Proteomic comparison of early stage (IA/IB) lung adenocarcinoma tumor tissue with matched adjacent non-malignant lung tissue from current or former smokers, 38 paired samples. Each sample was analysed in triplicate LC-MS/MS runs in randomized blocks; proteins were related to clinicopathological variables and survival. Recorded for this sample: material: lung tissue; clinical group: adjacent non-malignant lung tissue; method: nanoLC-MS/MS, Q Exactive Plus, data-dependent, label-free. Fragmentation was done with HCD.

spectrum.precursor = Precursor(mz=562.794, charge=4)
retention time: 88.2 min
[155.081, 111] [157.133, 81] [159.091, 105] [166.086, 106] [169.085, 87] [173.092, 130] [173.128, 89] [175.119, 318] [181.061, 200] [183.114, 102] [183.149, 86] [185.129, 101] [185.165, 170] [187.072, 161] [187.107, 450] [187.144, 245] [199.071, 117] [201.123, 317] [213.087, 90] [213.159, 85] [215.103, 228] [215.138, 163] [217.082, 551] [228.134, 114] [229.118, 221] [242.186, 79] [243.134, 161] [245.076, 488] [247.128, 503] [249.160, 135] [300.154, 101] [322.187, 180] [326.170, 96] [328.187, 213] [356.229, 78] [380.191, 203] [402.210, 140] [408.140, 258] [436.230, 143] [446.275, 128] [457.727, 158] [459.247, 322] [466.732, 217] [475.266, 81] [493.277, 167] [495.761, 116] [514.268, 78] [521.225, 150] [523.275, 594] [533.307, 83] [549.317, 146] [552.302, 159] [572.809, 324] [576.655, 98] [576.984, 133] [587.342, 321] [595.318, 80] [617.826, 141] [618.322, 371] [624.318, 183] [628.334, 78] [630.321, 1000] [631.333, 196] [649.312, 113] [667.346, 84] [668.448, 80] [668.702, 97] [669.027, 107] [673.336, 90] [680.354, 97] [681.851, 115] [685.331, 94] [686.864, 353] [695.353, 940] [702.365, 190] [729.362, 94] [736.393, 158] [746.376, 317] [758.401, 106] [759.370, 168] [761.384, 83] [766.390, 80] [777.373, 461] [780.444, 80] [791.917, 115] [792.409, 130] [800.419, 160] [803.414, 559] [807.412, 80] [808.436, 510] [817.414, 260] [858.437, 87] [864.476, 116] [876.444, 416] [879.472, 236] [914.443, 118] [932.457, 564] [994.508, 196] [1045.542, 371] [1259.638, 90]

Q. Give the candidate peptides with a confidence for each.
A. DEYLKQVIDVLETDKHFR (confident, 99%)

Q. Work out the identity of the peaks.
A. 175.119 -> y1+, 322.187 -> y2+, 459.247 -> y3+, 587.342 -> y4+, 702.365 -> y5+, 803.414 -> y6+, 402.210 -> y6++, 932.457 -> y7+, 466.732 -> y7++, 1045.542 -> y8+, 523.275 -> y8++, 572.809 -> y9++, 1259.638 -> y10+, 630.321 -> y10++, 686.864 -> y11++, 736.393 -> y12++, 864.476 -> y14++, 576.655 -> y14+++, 668.702 -> y16+++, 245.076 -> b2+, 408.140 -> b3+, 521.225 -> b4+, 777.373 -> b6+, 876.444 -> b7+, 914.443 -> y7-H2O+, 457.727 -> y7-H2O++, 514.268 -> y8-H2O++, 791.917 -> y13-NH3++, 759.370 -> b6-H2O+, 380.191 -> b6-H2O++, 858.437 -> b7-H2O+, 217.082 -> a2+, 185.165 -> internal VI-CO, 187.107 -> internal DV-CO, 201.123 -> internal ID-CO, 213.159 -> internal VI, 215.103 -> internal DV, 215.138 -> internal LE-CO, 228.134 -> internal QV, 229.118 -> internal ID, 242.186 -> internal LK, 243.134 -> internal LE, 328.187 -> internal VID, 356.229 -> internal KQV, 533.307 -> internal YLKQ, 576.984 -> y14+++ isotope

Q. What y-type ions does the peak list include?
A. y1, y2, y3, y4, y5, y6, y7, y8, y9, y10, y11, y12, y14 and y16.

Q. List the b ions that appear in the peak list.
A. b2, b3, b4, b6 and b7.

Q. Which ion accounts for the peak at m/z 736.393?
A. m/z 736.393 is due to y12++, that is, the last 12 residues (VIDVLETDKHFR), charge 2+.